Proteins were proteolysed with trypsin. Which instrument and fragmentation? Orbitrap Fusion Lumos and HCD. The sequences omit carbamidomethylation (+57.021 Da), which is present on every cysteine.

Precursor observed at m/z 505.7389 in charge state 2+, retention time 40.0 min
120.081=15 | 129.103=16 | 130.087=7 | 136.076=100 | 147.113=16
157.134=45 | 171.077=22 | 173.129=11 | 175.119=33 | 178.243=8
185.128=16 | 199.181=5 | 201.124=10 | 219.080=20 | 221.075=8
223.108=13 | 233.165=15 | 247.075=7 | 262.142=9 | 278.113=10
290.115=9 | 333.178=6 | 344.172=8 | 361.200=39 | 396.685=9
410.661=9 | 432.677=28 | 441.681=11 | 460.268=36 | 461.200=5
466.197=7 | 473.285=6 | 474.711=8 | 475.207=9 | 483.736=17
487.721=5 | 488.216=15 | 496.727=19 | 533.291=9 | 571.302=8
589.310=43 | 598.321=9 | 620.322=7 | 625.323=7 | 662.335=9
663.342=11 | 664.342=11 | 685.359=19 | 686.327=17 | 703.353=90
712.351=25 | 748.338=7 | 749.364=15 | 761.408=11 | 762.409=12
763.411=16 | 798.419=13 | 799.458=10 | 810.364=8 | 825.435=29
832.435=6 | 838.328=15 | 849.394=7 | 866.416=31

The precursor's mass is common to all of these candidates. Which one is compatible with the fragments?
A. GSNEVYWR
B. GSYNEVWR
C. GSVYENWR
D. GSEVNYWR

Option B, GSYNEVWR. Ion types: b and y; matched: 3 for A, 6 for B, 3 for C and 3 for D.

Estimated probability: 99%
Annotation:
imm Y: 136.076
y1: 175.119
YN internal: 278.113
b3-18: 290.115
y2-17: 344.172
y2: 361.200
y3: 460.268
y4-18: 571.302
y4: 589.310
y5-17: 686.327
y5: 703.353
y6-17: 849.394
y6: 866.416
Probable second peptide in the scan: DMVESLGEK (2+, m/z 504.24): y1 147.113, b2 247.075, y3 333.178, y5 533.291, y6 662.335, y7 761.408